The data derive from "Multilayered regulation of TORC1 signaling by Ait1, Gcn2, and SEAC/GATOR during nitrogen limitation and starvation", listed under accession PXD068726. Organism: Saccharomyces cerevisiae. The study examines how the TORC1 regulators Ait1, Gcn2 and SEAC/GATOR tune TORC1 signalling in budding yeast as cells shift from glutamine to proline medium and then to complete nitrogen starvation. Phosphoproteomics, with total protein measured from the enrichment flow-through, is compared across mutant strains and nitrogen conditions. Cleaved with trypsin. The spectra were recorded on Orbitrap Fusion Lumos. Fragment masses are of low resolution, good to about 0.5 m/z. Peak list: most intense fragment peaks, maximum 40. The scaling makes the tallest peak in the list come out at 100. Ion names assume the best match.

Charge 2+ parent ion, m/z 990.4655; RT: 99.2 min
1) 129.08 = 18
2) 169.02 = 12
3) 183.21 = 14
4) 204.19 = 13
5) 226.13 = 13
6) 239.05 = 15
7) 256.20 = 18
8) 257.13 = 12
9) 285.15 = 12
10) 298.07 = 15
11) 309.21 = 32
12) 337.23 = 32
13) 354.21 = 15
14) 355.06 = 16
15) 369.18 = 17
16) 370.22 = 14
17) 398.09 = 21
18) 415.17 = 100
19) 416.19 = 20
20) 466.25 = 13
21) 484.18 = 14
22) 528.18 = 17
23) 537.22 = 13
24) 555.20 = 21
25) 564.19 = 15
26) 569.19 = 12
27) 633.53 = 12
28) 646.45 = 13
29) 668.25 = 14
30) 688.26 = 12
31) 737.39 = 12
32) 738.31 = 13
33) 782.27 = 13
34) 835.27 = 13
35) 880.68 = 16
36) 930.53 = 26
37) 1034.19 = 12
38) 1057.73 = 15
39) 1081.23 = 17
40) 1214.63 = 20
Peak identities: 204.19: y2 | 415.17: y4 | 528.18: y5 | 930.53: y9 | 1214.63: y12 | 354.21: b3 | 129.08: y1-H2O | 169.02: b2-H2O | 256.20: b3-H3PO4 | 355.06: b4-H3PO4 | 484.18: b5-H3PO4 | 564.19: b5-H2O | 555.20: b6-H3PO4 | 668.25: b7-H3PO4 | 782.27: b8-H3PO4 | 738.31: a7 | 416.19: y4 isotope
ID: EGS(ph)VEAINAVNNSSLPNGK
Chance of being right: 0.99
Runners-up: none
Modified residues: phosphorylation on S3
Formula: C78H131N24O34P
Monoisotopic mass: 1978.8997 Da
Explained intensity: 51%
Cleavages seen: 6 of 18
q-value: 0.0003
Source protein: UBP3-associated protein BRE5 (BRE5, P53741)
Residues: 280-298
Measured neutral mass: 1978.916 Da
Order not shown by the fragments: E1-S3, V4-I7, N8-V10, N11-S14, P16-N17, G18-K19